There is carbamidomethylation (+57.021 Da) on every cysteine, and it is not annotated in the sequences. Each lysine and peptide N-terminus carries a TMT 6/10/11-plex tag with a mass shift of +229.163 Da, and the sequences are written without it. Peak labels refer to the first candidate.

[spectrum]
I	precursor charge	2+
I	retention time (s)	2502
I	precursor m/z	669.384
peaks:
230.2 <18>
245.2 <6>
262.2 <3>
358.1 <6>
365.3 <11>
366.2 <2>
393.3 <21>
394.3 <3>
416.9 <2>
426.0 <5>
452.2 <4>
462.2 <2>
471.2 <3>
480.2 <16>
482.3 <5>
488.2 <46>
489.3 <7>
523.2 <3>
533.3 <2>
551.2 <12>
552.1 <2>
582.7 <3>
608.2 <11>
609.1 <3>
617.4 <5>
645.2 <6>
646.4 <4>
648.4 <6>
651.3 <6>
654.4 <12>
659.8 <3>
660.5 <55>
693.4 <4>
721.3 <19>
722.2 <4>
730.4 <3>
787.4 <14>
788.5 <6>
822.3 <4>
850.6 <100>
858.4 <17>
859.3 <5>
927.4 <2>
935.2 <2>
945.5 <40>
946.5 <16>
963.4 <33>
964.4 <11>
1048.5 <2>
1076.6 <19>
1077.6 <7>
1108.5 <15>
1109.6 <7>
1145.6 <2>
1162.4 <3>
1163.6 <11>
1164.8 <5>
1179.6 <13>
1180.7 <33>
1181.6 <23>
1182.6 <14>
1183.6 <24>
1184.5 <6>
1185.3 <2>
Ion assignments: 262.2 = y2 +SR, 488.2 = y4 +LL, 617.4 = y5 +E, 730.4 = y6 +L, 787.4 = y7 +G, 858.4 = y8 +A, 945.5 = y9 +S, 393.3 = b1 +Y, 480.2 = b2 +S, 551.2 = b3 +A, 608.2 = b4 +G, 721.3 = b5 +L, 963.4 = b7 +EL, 1076.6 = b8 +L, 1163.6 = b9 +S, 358.1 = y3-NH3, 471.2 = y4-NH3, 927.4 = y9-H2O, 462.2 = b2-H2O, 533.3 = b3-H2O, 1145.6 = b9-H2O, 365.3 = a1, 452.2 = a2, 523.2 = a3, 693.4 = a5, 822.3 = a6, 660.5 = precursor-H2O^2+, 489.3 = y4 iso1, 552.1 = b3 iso1, 609.1 = b4 iso1, 722.2 = b5 iso1, 788.5 = y7 iso1, 859.3 = y8 iso1, 946.5 = y9 iso1, 964.4 = b7 iso1, 1077.6 = b8 iso1, 1164.8 = b9 iso1
Call: YSAGLELLSR - high, 99%
Formula: C57[13C]4H101N14[15N]O18
Calculated mass: 1336.7554 Da
Backbone bonds with an ion: 9 of 9
Source protein: Dysbindin (DTNBP1, Q96EV8)
Protein's organism: Homo sapiens
Stretches of unproven order: none

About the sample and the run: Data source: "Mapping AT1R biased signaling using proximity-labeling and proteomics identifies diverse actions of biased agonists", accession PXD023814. The sample was prepared from Homo sapiens. Recorded for this sample: material: cells (streptavidin-enriched proximity-labeled proteins); genotype: doxycycline-inducible AT1R-APEX overexpression; extract: biotin-streptavidin enrichment; method: TMT multiplexed labeling, Orbitrap. Proteins were digested with trypsin. Which fragmentation method? CID. The fragment scans are low resolution (about ±0.5 m/z).